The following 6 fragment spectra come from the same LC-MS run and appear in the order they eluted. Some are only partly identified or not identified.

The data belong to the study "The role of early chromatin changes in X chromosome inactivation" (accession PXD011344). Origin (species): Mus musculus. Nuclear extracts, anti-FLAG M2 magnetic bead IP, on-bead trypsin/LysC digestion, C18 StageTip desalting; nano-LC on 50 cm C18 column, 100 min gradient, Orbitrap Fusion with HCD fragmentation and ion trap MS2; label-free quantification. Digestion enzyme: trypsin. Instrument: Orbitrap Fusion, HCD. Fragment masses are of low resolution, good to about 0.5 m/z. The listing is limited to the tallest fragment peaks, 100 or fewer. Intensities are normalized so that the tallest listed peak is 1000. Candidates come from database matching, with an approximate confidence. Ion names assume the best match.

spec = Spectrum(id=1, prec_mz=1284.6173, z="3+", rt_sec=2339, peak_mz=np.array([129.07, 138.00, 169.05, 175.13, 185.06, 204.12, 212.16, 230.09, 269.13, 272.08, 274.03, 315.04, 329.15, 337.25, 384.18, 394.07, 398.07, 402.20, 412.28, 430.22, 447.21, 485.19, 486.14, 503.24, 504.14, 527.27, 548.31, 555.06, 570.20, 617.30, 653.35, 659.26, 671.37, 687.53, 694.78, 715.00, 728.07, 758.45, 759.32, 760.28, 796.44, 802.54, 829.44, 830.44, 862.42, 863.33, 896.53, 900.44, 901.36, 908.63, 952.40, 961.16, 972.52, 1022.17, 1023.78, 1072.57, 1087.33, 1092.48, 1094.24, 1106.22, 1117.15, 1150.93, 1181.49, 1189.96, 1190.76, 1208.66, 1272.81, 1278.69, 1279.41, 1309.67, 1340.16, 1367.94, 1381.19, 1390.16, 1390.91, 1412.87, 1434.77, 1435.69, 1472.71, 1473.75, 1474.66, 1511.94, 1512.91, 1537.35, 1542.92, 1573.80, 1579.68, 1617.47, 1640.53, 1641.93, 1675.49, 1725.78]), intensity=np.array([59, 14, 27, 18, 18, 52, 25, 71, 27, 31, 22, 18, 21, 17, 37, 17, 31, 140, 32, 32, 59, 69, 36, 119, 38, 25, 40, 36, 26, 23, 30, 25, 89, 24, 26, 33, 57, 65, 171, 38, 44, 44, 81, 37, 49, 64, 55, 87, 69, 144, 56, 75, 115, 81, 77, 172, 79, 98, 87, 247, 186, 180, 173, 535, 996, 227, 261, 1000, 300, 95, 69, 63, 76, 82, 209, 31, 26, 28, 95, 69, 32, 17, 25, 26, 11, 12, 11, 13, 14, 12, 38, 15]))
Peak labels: 129.07 [y(1)-H2O] | 204.12 [y(2)] | 212.16 [b(2)-H2O] | 230.09 [b(2)] | 269.13 [b(3)-H2O] | 384.18 [b(4)-H2O] | 402.20 [b(4)] | 430.22 [y(4)-NH3] | 447.21 [y(4)] | 485.19 [b(5)-H2O] | 503.24 [b(5)] | 504.14 [b(5) isotope] | 548.31 [y(5)] | 653.35 [b(7)-H2O] | 671.37 [b(7)] | 687.53 [b(15)^2] | 758.45 [b(8)] | 759.32 [y(7)] | 760.28 [y(7) isotope] | 829.44 [b(9)] | 830.44 [b(9) isotope] | 862.42 [y(8)] | 900.44 [b(10)] | 908.63 [y(16)^2] | 972.52 [y(17)^2] | 1022.17 [y(18)^2] | 1072.57 [b(12)] | 1092.48 [y(10)] | 1106.22 [y(20)^2] | 1117.15 [y(33)^3] | 1150.93 [y(34)^3] | 1181.49 [y(22)-NH3^2 or y(22)-H2O^2] | 1189.96 [y(22)^2] | 1278.69 [prec-H2O^3] | 1340.16 [y(25)^2] | 1381.19 [y(26)-H2O^2] | 1390.16 [y(26)^2] | 1434.77 [y(13)] | 1435.69 [y(13) isotope] | 1472.71 [b(16)] | 1473.75 [b(16) isotope]
Shortlist:
1) TKGDTPASAAGDTLSVPAPAVQHEDTIKTECPNTNEGK at M+1	80%

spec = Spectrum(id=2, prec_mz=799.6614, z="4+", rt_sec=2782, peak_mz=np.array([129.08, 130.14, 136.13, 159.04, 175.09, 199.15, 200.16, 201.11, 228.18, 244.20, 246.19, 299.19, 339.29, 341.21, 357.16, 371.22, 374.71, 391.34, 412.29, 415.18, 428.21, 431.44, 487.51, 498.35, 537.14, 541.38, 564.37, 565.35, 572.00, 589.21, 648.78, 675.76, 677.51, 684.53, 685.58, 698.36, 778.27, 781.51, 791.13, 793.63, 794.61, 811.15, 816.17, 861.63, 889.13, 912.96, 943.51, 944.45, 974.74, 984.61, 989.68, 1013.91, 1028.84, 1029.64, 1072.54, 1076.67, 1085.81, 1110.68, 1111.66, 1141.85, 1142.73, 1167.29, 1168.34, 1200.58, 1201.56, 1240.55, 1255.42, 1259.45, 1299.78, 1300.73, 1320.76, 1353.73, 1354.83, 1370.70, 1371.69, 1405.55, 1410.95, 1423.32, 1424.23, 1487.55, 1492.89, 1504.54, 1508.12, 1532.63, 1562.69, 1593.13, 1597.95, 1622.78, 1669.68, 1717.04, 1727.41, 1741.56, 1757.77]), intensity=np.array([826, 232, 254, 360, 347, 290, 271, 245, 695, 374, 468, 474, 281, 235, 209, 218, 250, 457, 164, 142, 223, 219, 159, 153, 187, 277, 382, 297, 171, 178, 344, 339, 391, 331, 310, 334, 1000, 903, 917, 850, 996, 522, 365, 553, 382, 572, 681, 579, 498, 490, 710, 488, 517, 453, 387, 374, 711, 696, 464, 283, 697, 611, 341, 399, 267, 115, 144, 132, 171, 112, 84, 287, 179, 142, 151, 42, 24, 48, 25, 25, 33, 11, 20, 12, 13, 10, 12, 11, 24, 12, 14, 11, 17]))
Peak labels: 129.08 [y(1)-H2O] | 136.13 [immonium Y] | 228.18 [b(2)] | 339.29 [y(5)^2] | 341.21 [b(3)] | 374.71 [y(6)^2] | 412.29 [b(4)] | 431.44 [y(7)^2] | 564.37 [y(4)] | 677.51 [y(5)] | 816.17 [b(21)^3] | 861.63 [y(7)] | 912.96 [y(15)^2] | 974.74 [y(8)] | 989.68 [y(25)^3] | 1110.68 [b(19)^2] | 1141.85 [b(10) or y(19)^2] | 1167.29 [b(20)^2] | 1259.45 [b(22)^2] | 1353.73 [b(12)-NH3] | 1354.83 [b(12)-NH3 isotope] | 1370.70 [b(12)] | 1371.69 [b(12) isotope]
Shortlist:
1) KVIAQYHAVMNDHHTSEEELLAIFNRK at M+2	75%
2) KVIAQ[Deamidated]YHAVMNDHHTSEEELLAIFNRK at M+1	10%

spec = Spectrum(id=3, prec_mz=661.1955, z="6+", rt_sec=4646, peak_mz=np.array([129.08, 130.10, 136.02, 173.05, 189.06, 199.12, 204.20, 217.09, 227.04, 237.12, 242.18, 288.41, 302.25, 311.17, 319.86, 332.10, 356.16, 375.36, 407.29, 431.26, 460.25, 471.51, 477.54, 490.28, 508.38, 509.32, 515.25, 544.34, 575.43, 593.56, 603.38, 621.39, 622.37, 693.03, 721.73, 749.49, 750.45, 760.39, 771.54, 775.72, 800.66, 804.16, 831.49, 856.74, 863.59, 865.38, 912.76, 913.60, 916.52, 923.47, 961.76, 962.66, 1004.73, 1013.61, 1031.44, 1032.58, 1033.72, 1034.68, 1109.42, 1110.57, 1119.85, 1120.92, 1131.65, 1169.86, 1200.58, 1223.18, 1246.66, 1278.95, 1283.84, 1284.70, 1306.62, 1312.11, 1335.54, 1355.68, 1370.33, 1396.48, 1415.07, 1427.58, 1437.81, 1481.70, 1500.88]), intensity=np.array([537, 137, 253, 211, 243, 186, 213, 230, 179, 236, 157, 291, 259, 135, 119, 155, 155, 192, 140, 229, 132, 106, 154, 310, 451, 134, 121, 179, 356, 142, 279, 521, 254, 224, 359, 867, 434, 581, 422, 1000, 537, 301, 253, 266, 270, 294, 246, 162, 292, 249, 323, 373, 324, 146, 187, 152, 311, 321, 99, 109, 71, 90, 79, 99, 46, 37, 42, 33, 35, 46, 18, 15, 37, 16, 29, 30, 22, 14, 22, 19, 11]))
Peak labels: 129.08 [y(1)-H2O] | 204.20 [y(2) or b(4)^2] | 237.12 [b(2)] | 311.17 [b(6)^2] | 375.36 [b(7)^2] | 407.29 [b(4)] | 431.26 [y(4)] | 490.28 [b(5)-H2O] | 508.38 [b(5)] | 509.32 [b(5) isotope] | 544.34 [y(5)] | 603.38 [b(6)-H2O] | 621.39 [b(6)] | 622.37 [b(6) isotope] | 749.49 [b(7)] | 750.45 [b(7) isotope] | 760.39 [y(7)] | 800.66 [y(15)^2] | 856.74 [y(24)^3] | 916.52 [y(9)] | 923.47 [y(26)^3] | 961.76 [y(27)^3] | 1004.73 [y(28)^3 or y(19)-H2O^2] | 1013.61 [y(19)^2] | 1031.44 [y(10)] | 1032.58 [y(10) isotope] | 1033.72 [y(29)^3] | 1034.68 [b(29)^3] | 1119.85 [y(21)^2] | 1223.18 [y(34)^3] | 1284.70 [y(24)^2]
Shortlist:
1) VHGLTLQISEDSLSNKVLNALKPEKDVDGVTDINLGK at M+2	85%
2) VHGLTLQISEDSLSN[Deamidated]KVLNALKPEKDVDGVTDINLGK at M+1	5%
Calculated mass: 3959.1215 Da
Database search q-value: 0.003

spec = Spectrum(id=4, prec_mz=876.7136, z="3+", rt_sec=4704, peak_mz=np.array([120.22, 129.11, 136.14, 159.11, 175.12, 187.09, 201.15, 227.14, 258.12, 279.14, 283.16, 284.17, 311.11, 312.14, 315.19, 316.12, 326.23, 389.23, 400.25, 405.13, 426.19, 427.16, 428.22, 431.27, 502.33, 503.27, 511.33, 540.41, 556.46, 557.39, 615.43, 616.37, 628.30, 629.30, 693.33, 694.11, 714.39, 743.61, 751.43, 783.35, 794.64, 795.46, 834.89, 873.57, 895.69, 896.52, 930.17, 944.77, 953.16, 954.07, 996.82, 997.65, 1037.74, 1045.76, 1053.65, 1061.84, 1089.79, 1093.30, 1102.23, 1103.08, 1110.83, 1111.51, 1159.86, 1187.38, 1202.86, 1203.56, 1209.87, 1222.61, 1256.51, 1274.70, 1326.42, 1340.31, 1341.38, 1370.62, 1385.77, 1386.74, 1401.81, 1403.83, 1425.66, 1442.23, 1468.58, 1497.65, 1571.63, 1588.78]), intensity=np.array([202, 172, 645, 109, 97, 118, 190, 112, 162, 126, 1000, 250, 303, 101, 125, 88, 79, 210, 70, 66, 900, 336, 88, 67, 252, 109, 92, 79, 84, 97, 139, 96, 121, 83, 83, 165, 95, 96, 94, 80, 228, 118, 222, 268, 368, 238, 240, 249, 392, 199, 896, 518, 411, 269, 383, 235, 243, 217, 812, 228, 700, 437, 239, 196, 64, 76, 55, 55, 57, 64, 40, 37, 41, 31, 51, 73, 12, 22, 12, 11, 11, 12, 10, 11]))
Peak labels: 120.22 [immonium F] | 129.11 [y(1)-H2O] | 136.14 [immonium Y] | 258.12 [y(2)-NH3] | 283.16 [a(2)] | 311.11 [b(2)] | 389.23 [y(3)] | 426.19 [b(3)] | 427.16 [b(3) isotope] | 502.33 [y(4)] | 503.27 [y(4) isotope] | 511.33 [a(4)] | 615.43 [y(5)] | 693.33 [y(12)-H3PO4^2] | 743.61 [y(6)] | 794.64 [y(14)-H3PO4^2] | 895.69 [y(16)-H3PO4^2] | 944.77 [y(16)^2] | 953.16 [y(17)-H3PO4^2] | 996.82 [y(18)-H3PO4^2] | 1045.76 [y(18)^2] | 1102.23 [y(19)^2] | 1110.83 [y(20)-H3PO4^2] | 1111.51 [b(19)-H2O^2] | 1159.86 [y(20)^2] | 1203.56 [y(10)] | 1370.62 [y(11)] | 1385.77 [y(12)-H3PO4] | 1425.66 [b(12)] | 1571.63 [b(14)-H3PO4]
Shortlist:
1) FYDLSDSDSDLS[Phospho]DEESKILNQK	70%
2) FYDLSDSDSDLSDEES[Phospho]KILNQK	20%

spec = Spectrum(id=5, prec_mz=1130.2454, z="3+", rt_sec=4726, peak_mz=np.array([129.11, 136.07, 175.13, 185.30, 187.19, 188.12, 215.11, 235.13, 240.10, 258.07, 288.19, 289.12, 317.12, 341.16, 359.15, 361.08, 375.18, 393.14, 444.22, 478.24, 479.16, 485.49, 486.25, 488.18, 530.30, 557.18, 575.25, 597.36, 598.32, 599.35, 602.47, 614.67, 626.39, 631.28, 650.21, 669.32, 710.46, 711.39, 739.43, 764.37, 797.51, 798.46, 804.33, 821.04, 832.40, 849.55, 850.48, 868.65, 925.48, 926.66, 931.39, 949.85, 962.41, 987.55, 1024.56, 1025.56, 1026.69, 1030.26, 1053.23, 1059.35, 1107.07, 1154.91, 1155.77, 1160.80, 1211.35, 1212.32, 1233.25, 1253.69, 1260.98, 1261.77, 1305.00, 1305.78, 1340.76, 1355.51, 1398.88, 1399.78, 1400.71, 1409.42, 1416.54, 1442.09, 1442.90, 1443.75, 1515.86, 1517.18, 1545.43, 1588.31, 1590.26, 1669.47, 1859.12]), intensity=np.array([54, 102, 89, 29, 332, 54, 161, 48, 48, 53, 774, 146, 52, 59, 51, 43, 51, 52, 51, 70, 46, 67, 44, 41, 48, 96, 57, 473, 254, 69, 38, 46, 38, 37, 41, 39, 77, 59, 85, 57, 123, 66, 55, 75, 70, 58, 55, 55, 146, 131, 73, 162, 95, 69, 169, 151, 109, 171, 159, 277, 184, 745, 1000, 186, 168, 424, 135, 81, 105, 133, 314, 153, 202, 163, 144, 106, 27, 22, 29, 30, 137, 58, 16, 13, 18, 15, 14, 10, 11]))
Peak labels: 136.07 [immonium Y] | 175.13 [y(1)] | 187.19 [a(2)] | 215.11 [b(2)] | 288.19 [y(2)] | 341.16 [b(4)-H2O] | 359.15 [b(4)] | 478.24 [a(5)] | 488.18 [b(5)-H2O] | 575.25 [b(6)-H2O] | 597.36 [y(5)] | 710.46 [y(6)] | 739.43 [y(13)^2] | 797.51 [y(7)] | 798.46 [y(7) isotope] | 821.04 [y(14)^2] | 987.55 [y(17)^2] | 1025.56 [y(9)] | 1026.69 [y(9) isotope] | 1154.91 [y(20)^2] | 1253.69 [y(11)] | 1260.98 [y(22)^2] | 1305.00 [y(23)^2] | 1340.76 [y(12)] | 1355.51 [y(24)^2] | 1398.88 [y(25)^2] | 1442.09 [y(26)^2]
Shortlist:
1) TLSGFSSTSVLPHTGYIYHSDIVQ[Deamidated]SLPPDLR	90%
Calculated mass: 3387.6987 Da
Precursor mass error: +4.6 ppm
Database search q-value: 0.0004

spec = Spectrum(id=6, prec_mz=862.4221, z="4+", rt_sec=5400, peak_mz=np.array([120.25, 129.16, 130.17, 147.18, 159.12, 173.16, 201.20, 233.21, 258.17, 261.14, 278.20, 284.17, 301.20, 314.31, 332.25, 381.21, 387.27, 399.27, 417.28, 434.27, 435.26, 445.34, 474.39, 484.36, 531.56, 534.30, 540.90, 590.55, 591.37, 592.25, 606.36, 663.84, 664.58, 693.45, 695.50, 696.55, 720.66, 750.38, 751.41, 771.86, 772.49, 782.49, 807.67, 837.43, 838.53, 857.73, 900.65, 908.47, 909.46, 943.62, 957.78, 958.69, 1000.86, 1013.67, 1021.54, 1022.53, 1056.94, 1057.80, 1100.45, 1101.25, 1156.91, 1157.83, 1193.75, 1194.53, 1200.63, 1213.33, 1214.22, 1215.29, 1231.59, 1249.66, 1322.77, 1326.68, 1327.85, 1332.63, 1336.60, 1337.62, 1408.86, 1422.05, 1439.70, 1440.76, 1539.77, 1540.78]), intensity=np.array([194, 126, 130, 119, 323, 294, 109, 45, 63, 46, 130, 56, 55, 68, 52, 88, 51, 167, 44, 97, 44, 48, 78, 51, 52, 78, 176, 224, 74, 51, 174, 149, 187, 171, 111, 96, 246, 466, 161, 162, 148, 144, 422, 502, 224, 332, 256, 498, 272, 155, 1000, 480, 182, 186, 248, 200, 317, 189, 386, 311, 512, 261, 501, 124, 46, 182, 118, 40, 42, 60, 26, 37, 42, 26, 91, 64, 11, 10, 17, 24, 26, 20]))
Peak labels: 120.25 [immonium F] | 159.12 [immonium W] | 173.16 [b(2)] | 417.28 [y(4)-NH3] | 434.27 [y(4)] | 540.90 [b(10)^2] | 590.55 [b(11)^2] | 606.36 [y(6)] | 663.84 [b(12)^2] | 693.45 [y(7)] | 720.66 [b(13)^2] | 750.38 [y(8)] | 751.41 [y(8) isotope] | 771.86 [b(14)^2 or b(21)^3] | 807.67 [b(15)^2] | 837.43 [y(9)] | 838.53 [y(9) isotope] | 900.65 [b(16)^2] | 908.47 [y(10)] | 909.46 [y(10) isotope] | 957.78 [b(17)^2] | 1021.54 [y(11)] | 1022.53 [y(11) isotope] | 1156.91 [b(21)^2] | 1231.59 [y(13)-H2O] | 1249.66 [y(13)] | 1326.68 [b(12)] | 1336.60 [y(14)] | 1337.62 [y(14) isotope] | 1439.70 [b(13)] | 1440.76 [b(28)-H2O^2]
Shortlist:
1) ATVLRGHESEVFICAWN[Deamidated]PVSDLLASGSGDSTAR	80%